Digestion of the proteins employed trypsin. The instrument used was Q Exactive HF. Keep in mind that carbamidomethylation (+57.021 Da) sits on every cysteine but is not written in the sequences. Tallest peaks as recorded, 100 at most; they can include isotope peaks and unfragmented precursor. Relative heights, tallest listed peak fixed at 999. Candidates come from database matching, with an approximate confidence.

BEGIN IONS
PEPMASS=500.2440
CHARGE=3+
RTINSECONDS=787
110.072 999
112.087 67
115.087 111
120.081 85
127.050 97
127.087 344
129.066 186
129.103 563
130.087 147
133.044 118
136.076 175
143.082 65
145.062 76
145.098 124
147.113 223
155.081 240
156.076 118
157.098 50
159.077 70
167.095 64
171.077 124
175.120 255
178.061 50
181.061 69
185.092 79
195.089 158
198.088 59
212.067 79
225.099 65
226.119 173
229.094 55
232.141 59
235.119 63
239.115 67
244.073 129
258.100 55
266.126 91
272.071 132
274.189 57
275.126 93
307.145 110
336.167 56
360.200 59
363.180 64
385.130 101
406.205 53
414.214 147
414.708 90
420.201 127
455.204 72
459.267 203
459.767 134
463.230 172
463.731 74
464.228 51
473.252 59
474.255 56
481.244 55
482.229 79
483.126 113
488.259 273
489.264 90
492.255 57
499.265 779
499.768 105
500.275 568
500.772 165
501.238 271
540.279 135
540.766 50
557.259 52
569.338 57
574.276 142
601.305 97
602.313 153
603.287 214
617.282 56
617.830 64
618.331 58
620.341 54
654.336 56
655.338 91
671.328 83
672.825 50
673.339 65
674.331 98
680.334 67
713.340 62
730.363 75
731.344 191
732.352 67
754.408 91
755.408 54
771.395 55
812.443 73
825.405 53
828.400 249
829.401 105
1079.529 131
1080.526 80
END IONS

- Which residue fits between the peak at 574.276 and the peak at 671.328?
  The gap is 97.052, which matches proline (P), residue mass 97.053.

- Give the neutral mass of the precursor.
  Subtract 1.00728 from the m/z and multiply the result by 3: 1497.710 Da.

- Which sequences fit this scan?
  GPAGHPGPPGADGAQGR, firm, 99%

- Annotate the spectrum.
  110.072 Imm-H, 112.087 Imm-R-NH3, 127.087 a2, 129.066 int(AG), 155.081 b2, 167.095 int(GH-CO), 175.120 y1, 195.089 int(GH), 226.119 b3, 232.141 y2, 235.119 int(HP), 266.126 int(AGH), 336.167 b8^2+, 360.200 y3, 363.180 int(PAGH), 414.214 y4-NH3, 420.201 b5, 463.230 y10^2+, 463.731 y10^2+ iso1, 488.259 y5, 489.264 y5 iso1, 574.276 b7, 603.287 y6, 671.328 b8, 672.825 y15^2+, 674.331 y7, 713.340 y8-H2O, 731.344 y8, 732.352 y8 iso1, 825.405 b10, 828.400 y9, 829.401 y9 iso1, 1079.529 y12, 1080.526 y12 iso1

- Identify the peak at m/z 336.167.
  The signal at m/z 336.167 corresponds to b8^2+, namely the first 8 residues (GPAGHPGP), charge 2+.

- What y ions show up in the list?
  y1, y2, y3, y5, y6, y7, y8, y9, y10, y12 and y15.

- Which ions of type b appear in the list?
  b2, b3, b5, b7, b8 and b10.

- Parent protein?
  Collagen alpha-3(V) chain (COL5A3, P25940), residues 1106 to 1122.